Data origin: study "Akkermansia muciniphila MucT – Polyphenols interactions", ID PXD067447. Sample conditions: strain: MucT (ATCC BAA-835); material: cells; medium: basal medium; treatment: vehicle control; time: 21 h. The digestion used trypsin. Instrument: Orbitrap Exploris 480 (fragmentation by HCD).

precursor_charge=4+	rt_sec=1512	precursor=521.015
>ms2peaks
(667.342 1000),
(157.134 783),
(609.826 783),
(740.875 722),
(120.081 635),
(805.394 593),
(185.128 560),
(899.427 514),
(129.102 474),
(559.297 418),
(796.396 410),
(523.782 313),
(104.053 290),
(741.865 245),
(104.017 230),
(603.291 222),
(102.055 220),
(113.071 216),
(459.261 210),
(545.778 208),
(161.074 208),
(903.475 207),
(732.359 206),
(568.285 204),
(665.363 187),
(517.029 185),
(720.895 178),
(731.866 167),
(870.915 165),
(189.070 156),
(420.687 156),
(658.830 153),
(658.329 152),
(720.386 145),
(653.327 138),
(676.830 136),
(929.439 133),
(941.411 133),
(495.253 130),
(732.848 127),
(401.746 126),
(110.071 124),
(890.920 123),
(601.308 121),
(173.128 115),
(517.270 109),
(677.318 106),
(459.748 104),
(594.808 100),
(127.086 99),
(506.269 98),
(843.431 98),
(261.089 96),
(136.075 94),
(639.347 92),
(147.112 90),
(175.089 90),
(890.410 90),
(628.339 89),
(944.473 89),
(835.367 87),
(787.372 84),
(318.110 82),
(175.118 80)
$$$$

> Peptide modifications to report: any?
No, there is none to report.

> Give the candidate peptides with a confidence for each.
ALVGMEFDTAEDRETIRK, 99%

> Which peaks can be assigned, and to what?
m/z 147.112: y1
m/z 401.746: y6^2+
m/z 459.261: y7^2+
m/z 523.782: y8^2+
m/z 559.297: y9^2+
m/z 609.826: y10^2+
m/z 667.342: y11^2+
m/z 740.875: y12^2+
m/z 805.394: y13^2+
m/z 870.915: y14^2+
m/z 899.427: y15^2+
m/z 185.128: b2
m/z 601.308: b6
m/z 129.102: y1-H2O
m/z 658.329: y11-H2O^2+
m/z 658.830: y11-NH3^2+
m/z 731.866: y12-H2O^2+
m/z 732.359: y12-NH3^2+
m/z 796.396: y13-H2O^2+
m/z 890.410: y15-H2O^2+
m/z 890.920: y15-NH3^2+
m/z 157.134: a2
m/z 161.074: int GM-CO
m/z 189.070: int GM
m/z 261.089: int ME
m/z 318.110: int GME
m/z 102.055: imm. E
m/z 104.053: imm. M
m/z 120.081: imm. F

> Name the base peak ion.
m/z 667.342 is due to y11^2+, that is, the last 11 residues (DTAEDRETIRK), charge 2+.

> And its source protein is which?
threonine ammonia-lyase (Amuc_0585, B2UPE5), residues 487 to 504.